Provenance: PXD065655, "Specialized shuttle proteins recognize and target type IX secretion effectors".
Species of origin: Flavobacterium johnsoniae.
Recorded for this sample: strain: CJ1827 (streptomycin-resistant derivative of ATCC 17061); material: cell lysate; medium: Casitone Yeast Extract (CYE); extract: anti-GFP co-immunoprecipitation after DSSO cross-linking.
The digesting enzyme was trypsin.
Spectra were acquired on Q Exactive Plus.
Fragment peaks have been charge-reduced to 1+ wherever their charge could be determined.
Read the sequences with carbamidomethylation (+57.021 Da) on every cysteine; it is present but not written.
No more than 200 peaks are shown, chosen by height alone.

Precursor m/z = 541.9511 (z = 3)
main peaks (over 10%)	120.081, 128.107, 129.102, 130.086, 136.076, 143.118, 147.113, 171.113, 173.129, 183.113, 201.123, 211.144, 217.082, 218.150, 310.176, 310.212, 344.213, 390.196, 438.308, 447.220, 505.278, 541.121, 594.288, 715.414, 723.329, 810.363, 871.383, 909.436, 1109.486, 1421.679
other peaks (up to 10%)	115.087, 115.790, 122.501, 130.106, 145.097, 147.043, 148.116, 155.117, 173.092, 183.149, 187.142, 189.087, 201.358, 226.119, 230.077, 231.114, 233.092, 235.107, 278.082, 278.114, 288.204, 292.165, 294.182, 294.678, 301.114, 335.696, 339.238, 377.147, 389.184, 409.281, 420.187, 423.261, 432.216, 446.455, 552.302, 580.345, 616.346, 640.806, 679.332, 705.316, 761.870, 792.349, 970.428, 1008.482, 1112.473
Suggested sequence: YNKPIVVSEFGGDAK
Probability correct: 0.99
Other possibilities: n/a
Modifications: none; Error: +0.6 ppm; Intensity explained: 65%; Bonds covered: 10 of 14; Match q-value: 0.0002; Protein: Beta-glucuronidase (SAMN05444388_11274, A0A1M5TX43); Protein positions: 497-511; Neutral mass: 1622.831 Da; Residues whose order the peaks leave open: Y1-N2, K3-I5, G12-D13
Peak annotations:
120.081 → imm. F
129.102 → y1-H2O
130.086 → y1-NH3
130.106 → y1-H2O iso1
136.076 → imm. Y
147.113 → y1
148.116 → y1 iso1
183.149 → PI-CO internal
189.087 → SE-CO internal
201.123 → y2-NH3
211.144 → PI internal
217.082 → SE internal
218.150 → y2
230.077 → GGD internal
278.114 → b2
301.114 → GGDA internal
310.212 → PIV internal
339.238 → KPI internal
377.147 → FGGD internal
389.184 → b3-NH3
390.196 → y4
409.281 → PIVV internal
438.308 → KPIV internal
447.220 → y5
594.288 → y6
616.346 → b5
705.316 → y7-H2O
715.414 → b6
723.329 → y7
792.349 → y8-H2O
810.363 → y8
909.436 → y9